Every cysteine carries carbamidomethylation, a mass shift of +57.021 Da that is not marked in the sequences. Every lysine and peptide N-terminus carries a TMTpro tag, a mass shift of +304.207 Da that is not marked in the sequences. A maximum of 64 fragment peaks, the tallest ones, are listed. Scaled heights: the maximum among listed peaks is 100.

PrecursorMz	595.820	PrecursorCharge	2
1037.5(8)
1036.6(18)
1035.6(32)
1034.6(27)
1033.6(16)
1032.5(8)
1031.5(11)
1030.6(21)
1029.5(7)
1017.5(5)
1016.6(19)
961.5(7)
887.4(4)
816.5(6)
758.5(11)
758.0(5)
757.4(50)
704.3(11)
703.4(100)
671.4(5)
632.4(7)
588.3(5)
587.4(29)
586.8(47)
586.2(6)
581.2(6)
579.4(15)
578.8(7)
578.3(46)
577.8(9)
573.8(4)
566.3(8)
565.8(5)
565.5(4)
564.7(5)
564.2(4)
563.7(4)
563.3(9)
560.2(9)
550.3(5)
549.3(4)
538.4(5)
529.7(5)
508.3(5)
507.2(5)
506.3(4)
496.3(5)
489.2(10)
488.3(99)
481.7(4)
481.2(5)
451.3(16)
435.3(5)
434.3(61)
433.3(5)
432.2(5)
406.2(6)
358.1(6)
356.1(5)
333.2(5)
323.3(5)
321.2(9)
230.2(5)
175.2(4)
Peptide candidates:
1. EPGDLAER (prob. 0.98)
Molecular formula: C44[13C]7H84N12[15N]2O18
Calculated monoisotopic mass: 1189.6264 Da
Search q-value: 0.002
Protein: AP-4 complex accessory subunit Tepsin (TEPSIN, Q96N21)
Protein positions: 227-234
Precursor neutral mass: 1189.625 Da
Stretches of unproven order: P2-D4
Labelled peaks: 703.4 b4, 488.3 y4, 434.3 b1, 757.4 y7, 586.8 precursor-18(2+), 1016.6 b7, 704.3 b4 iso1, 489.2 y4 iso1, 560.2 a3, 816.5 b5, 406.2 a1, 358.1 y3-17, 435.3 b1 iso1, 1017.5 b7 iso1, 887.4 b6, 175.2 y1

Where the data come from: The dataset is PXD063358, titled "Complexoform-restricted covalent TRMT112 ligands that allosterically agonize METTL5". The material is from Homo sapiens. Experimental condition: strain: Ramos; material: cells; extract: streptavidin enrichment of probe-labelled proteins (protein-directed ABPP); method: TMT multiplex, MS3, Orbitrap; multiplexed conditions: DMSO or competitors FWG-1A, FWG-1B, FWG-2A, FWG-2B (50 µM, 3 h) followed by alkyne probes FWG-3A, FWG-3B, FWG-4A, FWG-4B (10 µM, 1 h); fraction: 02. Digestion enzyme: trypsin. Ions fragmented via CID. The fragment scans are low resolution (about ±0.5 m/z).